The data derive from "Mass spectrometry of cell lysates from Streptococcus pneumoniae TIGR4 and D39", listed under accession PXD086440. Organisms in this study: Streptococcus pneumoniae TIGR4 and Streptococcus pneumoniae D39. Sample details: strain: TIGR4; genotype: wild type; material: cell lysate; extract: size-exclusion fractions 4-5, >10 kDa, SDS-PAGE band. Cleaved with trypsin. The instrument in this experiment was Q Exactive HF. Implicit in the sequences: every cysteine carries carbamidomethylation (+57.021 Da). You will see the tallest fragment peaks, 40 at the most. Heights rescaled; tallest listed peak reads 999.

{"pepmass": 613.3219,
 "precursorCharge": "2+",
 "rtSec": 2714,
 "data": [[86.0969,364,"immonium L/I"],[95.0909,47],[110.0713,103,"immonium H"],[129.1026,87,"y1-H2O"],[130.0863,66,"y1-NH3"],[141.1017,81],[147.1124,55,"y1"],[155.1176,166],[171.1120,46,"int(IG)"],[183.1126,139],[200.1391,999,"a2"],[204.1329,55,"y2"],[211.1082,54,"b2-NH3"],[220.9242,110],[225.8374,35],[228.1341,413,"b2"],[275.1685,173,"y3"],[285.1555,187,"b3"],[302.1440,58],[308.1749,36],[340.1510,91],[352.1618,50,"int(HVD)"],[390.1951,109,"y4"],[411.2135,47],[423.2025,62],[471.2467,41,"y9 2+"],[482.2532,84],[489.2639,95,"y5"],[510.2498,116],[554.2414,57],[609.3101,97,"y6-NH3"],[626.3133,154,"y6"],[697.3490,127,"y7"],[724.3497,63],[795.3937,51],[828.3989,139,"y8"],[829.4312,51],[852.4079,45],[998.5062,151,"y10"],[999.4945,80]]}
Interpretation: NIGIMAHVDAGK
How sure: 0.99
PTMs: none
Calculated mass: 1224.6285 Da
Explained intensity: 71%
Backbone bonds with an ion: 10 of 11
Protein: Elongation factor G (fusA, Q04MH7)
Residues: 12-23
Species: Streptococcus pneumoniae
Measured neutral mass: 1224.629 Da
Residues whose order the peaks leave open: N1-I2